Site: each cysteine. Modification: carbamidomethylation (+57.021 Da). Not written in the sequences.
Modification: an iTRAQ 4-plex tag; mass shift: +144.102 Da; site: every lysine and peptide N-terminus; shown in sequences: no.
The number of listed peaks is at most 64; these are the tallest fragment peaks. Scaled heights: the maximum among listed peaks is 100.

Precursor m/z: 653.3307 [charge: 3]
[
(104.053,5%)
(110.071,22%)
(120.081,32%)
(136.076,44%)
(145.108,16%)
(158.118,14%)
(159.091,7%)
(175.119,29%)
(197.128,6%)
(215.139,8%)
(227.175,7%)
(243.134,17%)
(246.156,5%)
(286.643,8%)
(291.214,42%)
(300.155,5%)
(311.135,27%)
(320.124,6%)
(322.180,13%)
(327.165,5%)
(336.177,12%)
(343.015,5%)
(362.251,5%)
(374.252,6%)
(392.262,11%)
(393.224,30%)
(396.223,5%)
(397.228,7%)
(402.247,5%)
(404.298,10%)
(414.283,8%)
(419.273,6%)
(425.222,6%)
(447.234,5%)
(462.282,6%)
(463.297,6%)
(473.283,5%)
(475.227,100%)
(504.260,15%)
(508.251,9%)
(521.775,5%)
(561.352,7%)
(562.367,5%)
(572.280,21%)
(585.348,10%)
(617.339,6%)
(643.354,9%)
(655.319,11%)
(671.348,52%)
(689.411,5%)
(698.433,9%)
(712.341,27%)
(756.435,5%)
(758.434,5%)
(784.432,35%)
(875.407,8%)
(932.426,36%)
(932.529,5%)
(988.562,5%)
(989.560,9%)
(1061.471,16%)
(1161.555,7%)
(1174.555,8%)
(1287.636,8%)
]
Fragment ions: {"175.119": "y1", "246.156": "y2", "393.224": "y3", "508.251": "y4", "655.319": "y5", "712.341": "y6", "875.407": "y7", "932.426": "y8", "1061.471": "y9", "1174.555": "y10", "1287.636": "y11", "475.227": "b3", "572.280": "b4", "671.348": "b5", "784.432": "b6", "447.234": "a3", "643.354": "a5", "756.435": "a6", "197.128": "internal-PV", "215.139": "internal-LE-CO", "227.175": "internal-LL", "243.134": "internal-LE", "300.155": "internal-LEG", "320.124": "internal-GFD", "120.081": "immonium F", "136.076": "immonium Y", "145.108": "tag ion"}
Plausible peptides: {"ESNPVLLEGYGFDFAR": "secure, 99%"}
PTMs: only the fixed ones; Formula: C87[13C]3H132N21[15N]O27; Monoisotopic mass: 1956.9703 Da; Bonds covered: 13 of 15; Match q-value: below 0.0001; Measured neutral mass: 1956.970 Da

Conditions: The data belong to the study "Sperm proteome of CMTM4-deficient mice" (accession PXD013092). The origin of the sample is Mus musculus. Conditions of this sample: material: sperm; itraq mix: Cmtm4 knockout and wild type. Proteins were cut into peptides with trypsin. Instrument = Q Exactive.